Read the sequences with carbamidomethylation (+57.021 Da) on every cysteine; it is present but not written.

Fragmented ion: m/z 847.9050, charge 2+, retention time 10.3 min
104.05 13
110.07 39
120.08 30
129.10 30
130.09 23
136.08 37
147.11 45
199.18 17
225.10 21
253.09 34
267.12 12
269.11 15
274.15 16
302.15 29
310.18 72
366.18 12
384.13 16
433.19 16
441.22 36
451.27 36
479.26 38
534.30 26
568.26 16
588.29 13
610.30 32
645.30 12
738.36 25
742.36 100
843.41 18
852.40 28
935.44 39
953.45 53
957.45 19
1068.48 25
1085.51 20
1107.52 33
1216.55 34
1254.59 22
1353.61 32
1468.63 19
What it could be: {"LLDHMQNTPGFMYK": "99%"}
Calculated mass: 1693.7956 Da
Precursor error: -0.1 ppm
Matched intensity: 94%
Cleavages seen: 12 of 13
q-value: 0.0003
Measured neutral mass: 1693.795 Da
Order taken from the database: none
Matched peaks:
104.05: immonium M
110.07: immonium H
120.08: immonium F
129.10: y1-H2O
130.09: y1-NH3
136.08: immonium Y
147.11: y1
199.18: a2
225.10: internal DH-CO
253.09: internal DH
269.11: internal HM
302.15: internal PGF
310.18: y2
366.18: internal LDH
384.13: internal DHM
433.19: internal PGFM
441.22: y3
451.27: a4
479.26: b4
588.29: y4
610.30: b5
645.30: y5
738.36: b6
742.36: y6
843.41: y7
852.40: b7
935.44: b8-H2O
953.45: b8
957.45: y8
1068.48: y9-NH3
1085.51: y9
1107.52: b10
1216.55: y10
1254.59: b11
1353.61: y11
1468.63: y12

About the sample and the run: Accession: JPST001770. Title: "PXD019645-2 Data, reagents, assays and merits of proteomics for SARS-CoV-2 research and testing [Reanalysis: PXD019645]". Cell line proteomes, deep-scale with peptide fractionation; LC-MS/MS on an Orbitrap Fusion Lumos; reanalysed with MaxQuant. The protein sample was treated with trypsin for digestion. These spectra were measured on Orbitrap Fusion Lumos.